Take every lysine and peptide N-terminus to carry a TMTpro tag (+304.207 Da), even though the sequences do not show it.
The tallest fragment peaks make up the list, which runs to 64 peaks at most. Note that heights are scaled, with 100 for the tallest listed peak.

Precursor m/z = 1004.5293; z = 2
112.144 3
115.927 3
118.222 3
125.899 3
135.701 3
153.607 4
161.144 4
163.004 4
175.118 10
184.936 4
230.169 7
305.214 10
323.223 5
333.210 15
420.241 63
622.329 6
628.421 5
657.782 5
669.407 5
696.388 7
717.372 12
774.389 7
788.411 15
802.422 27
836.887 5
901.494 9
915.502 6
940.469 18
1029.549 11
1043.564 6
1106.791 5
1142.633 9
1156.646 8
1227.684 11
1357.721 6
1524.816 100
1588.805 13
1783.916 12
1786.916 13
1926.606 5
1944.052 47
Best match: DPAEALQLPM(ox)GYVQR - almost certain, 99%
Calculated mass: 2007.0420 Da
Precursor mass error: +1.0 ppm
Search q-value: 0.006
Source protein: Phenylalanine--tRNA ligase alpha subunit (Farsa, Q8C0C7)
Protein positions: 281-295
Measured neutral mass: 2007.044 Da
Residues the ladder does not order: P2-E4, P9-M10, G11-Q14
Fragment ions:
112.144 3 unassigned
115.927 3 unassigned
118.222 3 unassigned
125.899 3 unassigned
135.701 3 unassigned
153.607 4 unassigned
161.144 4 unassigned
163.004 4 unassigned
175.118 10 y1
184.936 4 unassigned
230.169 7 unassigned
305.214 10 whole tag
323.223 5 unassigned
333.210 15 unassigned
420.241 63 b1
622.329 6 y5
628.421 5 unassigned
657.782 5 unassigned
669.407 5 unassigned
696.388 7 unassigned
717.372 12 b4
774.389 7 unassigned
788.411 15 b5
802.422 27 y7-CH4SO
836.887 5 unassigned
901.494 9 b6
915.502 6 y8-CH4SO
940.469 18 unassigned
1029.549 11 b7
1043.564 6 y9-CH4SO
1106.791 5 unassigned
1142.633 9 b8
1156.646 8 y10-CH4SO
1227.684 11 y11-CH4SO
1357.721 6 unassigned
1524.816 100 y14-CH4SO
1588.805 13 y14
1783.916 12 unassigned
1786.916 13 unassigned
1926.606 5 unassigned
1944.052 47 unassigned

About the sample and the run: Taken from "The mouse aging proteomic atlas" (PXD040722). The sample originates from Mus musculus. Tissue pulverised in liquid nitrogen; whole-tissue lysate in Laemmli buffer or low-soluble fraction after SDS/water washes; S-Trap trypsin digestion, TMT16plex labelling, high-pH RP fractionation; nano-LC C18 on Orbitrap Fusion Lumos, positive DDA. Protease: trypsin. Instrument of acquisition: Orbitrap Fusion Lumos.